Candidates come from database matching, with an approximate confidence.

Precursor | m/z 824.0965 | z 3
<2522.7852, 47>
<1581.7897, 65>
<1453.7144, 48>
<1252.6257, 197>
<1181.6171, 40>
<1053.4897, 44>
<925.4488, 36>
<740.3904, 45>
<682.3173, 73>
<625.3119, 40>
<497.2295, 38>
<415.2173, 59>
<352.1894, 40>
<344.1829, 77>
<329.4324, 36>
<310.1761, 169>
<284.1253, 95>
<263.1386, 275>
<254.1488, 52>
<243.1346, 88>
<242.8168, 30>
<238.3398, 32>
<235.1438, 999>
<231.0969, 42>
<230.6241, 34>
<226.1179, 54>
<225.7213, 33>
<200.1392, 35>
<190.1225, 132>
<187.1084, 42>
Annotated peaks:
y2+ 310.18
y5+ 682.32
y8+ 1053.49
y10+ 1252.63
y13+ 1581.79
b2+ 263.14
a2+ 235.14
int. AK 200.14
int. TE 231.10
int. EL 243.13
int. TEL 344.18
int. ATEL 415.22
Ranking:
* YVVATELIETVAKEIEWADYK (90%)
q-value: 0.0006
Observed mass: 2469.268 Da

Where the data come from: The sample was prepared from Priestia megaterium NBRC 15308 = ATCC 14581. Sample details: strain: NBRC 15308 (ATCC 14581). Proteolysis was carried out with trypsin. The measurements were made on Q Exactive.